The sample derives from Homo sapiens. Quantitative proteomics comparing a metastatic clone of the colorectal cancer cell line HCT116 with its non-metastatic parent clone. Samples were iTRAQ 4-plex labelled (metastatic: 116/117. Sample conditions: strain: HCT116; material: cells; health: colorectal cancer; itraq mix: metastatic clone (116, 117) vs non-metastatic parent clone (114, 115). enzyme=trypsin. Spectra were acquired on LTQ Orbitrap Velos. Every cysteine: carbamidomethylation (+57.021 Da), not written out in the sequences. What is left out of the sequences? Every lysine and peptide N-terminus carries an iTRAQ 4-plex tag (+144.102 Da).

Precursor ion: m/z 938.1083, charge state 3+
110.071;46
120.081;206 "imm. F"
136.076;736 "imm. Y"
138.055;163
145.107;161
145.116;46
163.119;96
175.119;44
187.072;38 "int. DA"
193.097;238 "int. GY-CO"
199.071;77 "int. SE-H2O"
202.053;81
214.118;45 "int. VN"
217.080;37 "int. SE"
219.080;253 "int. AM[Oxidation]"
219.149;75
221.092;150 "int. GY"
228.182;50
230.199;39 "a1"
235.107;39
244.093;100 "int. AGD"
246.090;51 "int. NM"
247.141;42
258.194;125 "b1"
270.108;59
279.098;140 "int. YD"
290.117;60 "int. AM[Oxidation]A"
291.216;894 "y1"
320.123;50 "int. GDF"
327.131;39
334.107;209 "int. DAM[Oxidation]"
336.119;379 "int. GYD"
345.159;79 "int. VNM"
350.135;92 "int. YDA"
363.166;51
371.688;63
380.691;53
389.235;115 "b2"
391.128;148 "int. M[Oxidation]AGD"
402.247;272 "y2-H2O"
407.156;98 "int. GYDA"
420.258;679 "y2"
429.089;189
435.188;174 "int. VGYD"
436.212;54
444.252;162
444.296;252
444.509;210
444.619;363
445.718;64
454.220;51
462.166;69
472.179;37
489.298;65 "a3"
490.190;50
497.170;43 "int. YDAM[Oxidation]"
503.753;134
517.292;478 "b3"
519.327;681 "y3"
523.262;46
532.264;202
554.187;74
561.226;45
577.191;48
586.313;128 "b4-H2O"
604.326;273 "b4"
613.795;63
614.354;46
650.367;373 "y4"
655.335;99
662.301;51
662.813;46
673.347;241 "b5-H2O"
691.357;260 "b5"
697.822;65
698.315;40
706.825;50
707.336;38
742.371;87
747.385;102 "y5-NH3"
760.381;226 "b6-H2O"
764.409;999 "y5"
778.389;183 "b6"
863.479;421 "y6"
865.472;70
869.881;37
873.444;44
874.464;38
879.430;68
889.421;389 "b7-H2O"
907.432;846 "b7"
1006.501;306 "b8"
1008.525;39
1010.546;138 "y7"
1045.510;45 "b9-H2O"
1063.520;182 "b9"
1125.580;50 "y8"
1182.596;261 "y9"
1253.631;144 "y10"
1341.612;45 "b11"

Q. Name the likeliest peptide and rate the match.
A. IMQSSSEVGYDAM[Oxidation]AGDFVNMVEK (0.99)

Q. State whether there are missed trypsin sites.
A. No.